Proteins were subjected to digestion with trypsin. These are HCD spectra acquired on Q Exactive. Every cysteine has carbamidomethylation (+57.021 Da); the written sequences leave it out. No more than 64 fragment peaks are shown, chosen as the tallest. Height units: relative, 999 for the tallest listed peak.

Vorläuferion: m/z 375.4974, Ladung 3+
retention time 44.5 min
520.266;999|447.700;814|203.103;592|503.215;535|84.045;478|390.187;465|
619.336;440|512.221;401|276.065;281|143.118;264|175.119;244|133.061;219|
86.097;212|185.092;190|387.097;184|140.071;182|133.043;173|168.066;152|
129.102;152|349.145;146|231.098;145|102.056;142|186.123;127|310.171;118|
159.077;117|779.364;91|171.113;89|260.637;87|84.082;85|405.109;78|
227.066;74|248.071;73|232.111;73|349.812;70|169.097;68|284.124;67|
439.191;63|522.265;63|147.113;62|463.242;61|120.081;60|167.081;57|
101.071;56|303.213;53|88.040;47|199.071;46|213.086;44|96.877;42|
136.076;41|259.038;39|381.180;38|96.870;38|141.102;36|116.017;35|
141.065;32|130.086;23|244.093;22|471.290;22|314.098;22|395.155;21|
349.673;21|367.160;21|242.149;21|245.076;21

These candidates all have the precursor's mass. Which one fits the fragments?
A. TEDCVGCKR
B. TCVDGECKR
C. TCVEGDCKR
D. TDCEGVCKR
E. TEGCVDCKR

Option A, TEDCVGCKR. Matched b and y ions: 12 for A, 4 for B, 4 for C, 6 for D and 6 for E.

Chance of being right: 0.90
What each peak is:
520.266: y_4
447.700: y_7^2
203.103: a_2
503.215: y_8-18^2
84.045: Imm-E-18
390.187: y_6^2
619.336: y_5
512.221: y_8^2
276.065: internal-DC
175.119: y_1
387.097: internal-EDC-18
133.043: Imm-C(cam)
231.098: b_2
102.056: Imm-E
310.171: y_5^2
779.364: y_6
260.637: y_4^2
84.082: Imm-K-17
405.109: internal-EDC
227.066: internal-ED-18
248.071: internal-DC-28
439.191: y_7-17^2
463.242: y_3
303.213: y_2
88.040: Imm-D
213.086: b_2-18
245.076: internal-ED